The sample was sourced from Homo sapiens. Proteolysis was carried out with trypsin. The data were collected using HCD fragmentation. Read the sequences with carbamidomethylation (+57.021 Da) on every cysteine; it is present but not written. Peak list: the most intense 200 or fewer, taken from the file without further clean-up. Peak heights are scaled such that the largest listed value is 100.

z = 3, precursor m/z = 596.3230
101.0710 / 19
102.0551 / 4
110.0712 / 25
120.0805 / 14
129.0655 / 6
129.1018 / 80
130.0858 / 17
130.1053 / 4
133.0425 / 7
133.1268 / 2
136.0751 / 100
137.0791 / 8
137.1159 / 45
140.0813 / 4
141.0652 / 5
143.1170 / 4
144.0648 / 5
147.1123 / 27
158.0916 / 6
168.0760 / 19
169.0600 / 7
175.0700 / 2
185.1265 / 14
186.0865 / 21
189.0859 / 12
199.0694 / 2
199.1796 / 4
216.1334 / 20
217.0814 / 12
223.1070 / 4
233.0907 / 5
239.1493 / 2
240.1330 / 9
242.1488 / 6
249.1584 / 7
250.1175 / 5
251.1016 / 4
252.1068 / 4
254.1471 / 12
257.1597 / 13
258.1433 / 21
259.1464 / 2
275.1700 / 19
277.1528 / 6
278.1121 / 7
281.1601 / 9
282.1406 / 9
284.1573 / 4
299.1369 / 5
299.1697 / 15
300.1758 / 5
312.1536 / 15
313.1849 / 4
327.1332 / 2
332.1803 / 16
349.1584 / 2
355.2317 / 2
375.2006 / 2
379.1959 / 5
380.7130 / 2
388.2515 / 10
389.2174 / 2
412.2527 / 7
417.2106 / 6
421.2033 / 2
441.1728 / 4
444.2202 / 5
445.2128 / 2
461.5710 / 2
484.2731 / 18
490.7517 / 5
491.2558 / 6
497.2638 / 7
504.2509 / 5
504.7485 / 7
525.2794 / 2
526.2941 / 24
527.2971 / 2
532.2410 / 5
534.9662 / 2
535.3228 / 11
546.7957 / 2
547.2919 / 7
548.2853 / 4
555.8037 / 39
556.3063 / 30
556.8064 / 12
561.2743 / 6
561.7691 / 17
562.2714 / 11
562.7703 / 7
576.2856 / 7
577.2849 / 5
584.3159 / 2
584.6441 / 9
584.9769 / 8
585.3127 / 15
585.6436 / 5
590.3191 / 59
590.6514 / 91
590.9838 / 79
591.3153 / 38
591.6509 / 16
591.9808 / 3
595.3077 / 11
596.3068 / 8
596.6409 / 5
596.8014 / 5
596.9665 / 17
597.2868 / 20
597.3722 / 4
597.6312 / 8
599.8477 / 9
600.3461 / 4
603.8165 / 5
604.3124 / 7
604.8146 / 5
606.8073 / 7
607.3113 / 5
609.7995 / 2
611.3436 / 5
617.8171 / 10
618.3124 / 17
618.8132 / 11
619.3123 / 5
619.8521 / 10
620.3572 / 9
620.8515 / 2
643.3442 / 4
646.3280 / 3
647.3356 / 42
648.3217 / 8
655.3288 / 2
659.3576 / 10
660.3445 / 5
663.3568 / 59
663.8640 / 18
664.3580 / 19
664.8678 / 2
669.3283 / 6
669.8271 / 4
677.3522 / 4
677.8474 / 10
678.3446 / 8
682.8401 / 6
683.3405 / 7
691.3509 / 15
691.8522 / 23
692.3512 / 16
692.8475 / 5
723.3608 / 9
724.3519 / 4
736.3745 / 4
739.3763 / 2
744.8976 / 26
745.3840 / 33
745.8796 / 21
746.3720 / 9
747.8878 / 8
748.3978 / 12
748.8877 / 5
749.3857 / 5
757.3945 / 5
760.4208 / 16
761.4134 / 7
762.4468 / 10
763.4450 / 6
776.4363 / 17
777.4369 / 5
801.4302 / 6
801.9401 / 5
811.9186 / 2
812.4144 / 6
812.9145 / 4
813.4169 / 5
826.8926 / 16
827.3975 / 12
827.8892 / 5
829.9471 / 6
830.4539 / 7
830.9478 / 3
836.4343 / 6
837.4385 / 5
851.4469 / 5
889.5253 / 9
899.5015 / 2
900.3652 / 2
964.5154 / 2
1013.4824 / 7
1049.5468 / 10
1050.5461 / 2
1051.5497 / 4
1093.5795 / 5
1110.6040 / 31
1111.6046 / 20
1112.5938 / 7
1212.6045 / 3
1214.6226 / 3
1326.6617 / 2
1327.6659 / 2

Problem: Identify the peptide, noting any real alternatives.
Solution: {"QGIYSKPGGHNLFIQK": 0.99}

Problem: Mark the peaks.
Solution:
a1 101.07
immonium H 110.07
immonium F 120.08
y1-18 129.10
y1-17 130.09
y1-18 M+1 130.11
immonium Y 136.08
immonium Y M+1 137.08
y1 147.11
a2 158.09
b2-18 168.08
b2-17 169.06
b2 186.09
int. SK 216.13
int. YS-28 223.11
int. YS-18 233.09
int. IQ 242.15
int. IY-28 249.16
int. YS 251.10
int. HN 252.11
y2-18 257.16
y2-17 258.14
y2-17 M+1 259.15
y2 275.17
int. IY 277.15
b3-18 281.16
b3-17 282.14
b3 299.17
b3 M+1 300.18
int. SKP 313.18
int. PGGH 349.16
int. NLF 375.20
b7-17^2 379.20
y3 388.25
int. FIQ 389.22
int. GIYS 421.20
b4-18 444.22
b10-18^2 504.25
b10-17^2 504.75
b5-17 532.24
y4 535.32
y10-17^2 547.29
y10^2 555.80
y10^2 M+1 556.31
y10^2 M+2 556.81
b11-18^2 561.27
b11-17^2 561.77
b11-17^2 M+1 562.27
b11-17^2 M+2 562.77
int. PGGHNL 576.29
int. PGGHNL M+1 577.28
parent-18^3 590.32
parent-17^3 590.65
parent-17^3 M+1 590.98
parent-17^3 M+2 591.32
parent-17^3 M+3 591.65
y11-17^2 611.34
b12-18^2 617.82
b12-17^2 618.31
b12-17^2 M+1 618.81
b12-17^2 M+2 619.31
y11^2 619.85
y11^2 M+1 620.36
b6 677.35
b13-18^2 691.35
b13-17^2 691.85
b13-17^2 M+1 692.35
b13-17^2 M+2 692.85
y13-17^2 736.37
y13^2 744.90
b14-18^2 747.89
b7-17 757.39
y6 762.45
y6 M+1 763.45
y14^2 801.43
b15-18^2 811.92
b15-17^2 812.41
b15-17^2 M+1 812.91
b15-17^2 M+2 813.42
y15^2 829.95
y15^2 M+1 830.45
y7 899.50
y10-17 1093.58
y10 1110.60
y10 M+1 1111.60